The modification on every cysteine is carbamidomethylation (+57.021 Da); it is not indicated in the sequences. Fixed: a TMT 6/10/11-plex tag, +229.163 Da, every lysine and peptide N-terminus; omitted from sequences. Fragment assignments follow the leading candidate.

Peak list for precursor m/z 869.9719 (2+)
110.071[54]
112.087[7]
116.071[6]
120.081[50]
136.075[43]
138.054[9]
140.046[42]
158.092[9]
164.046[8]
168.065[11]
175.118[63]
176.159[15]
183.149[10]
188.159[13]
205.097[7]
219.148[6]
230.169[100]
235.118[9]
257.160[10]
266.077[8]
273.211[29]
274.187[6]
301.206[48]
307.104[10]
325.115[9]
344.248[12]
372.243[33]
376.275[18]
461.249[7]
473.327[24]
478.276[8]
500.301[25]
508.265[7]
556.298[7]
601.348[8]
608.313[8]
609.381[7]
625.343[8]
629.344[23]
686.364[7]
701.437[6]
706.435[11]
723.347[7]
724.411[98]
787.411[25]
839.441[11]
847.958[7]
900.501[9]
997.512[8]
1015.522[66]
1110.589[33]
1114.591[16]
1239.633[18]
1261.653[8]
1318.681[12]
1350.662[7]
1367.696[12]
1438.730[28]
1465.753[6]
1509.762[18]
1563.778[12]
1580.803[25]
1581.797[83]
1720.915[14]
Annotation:
175.118	y1
274.187	y2
478.276	y4
625.343	y5
724.411	y6
839.441	y7
1110.589	y10
1239.633	y11
1367.696	y12
1438.730	y13
301.206	b1
372.243	b2
500.301	b3
629.344	b4
686.364	b5
787.411	b6
900.501	b7
1015.522	b8
1114.591	b9
1261.653	b10
1318.681	b11
1465.753	b12
158.092	y1-NH3
257.160	y2-NH3
461.249	y4-NH3
608.313	y5-NH3
1350.662	y12-NH3
997.512	b8-H2O
273.211	a1
344.248	a2
601.348	a4
205.097	internal-FG
112.087	immonium R-NH3
120.081	immonium F
230.169	intact tag
ID: AAQEGTIDVFGFVR - 0.99
Protein's organism: Nematostella vectensis | Residues the ladder does not order: none

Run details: Sample origin: Nematostella vectensis. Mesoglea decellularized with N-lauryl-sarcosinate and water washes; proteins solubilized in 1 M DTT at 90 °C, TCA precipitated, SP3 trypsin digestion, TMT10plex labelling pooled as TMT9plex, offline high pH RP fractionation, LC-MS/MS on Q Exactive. Sample conditions: material: decellularized mesoglea (extracellular matrix). Enzyme: trypsin. Instrument = Q Exactive.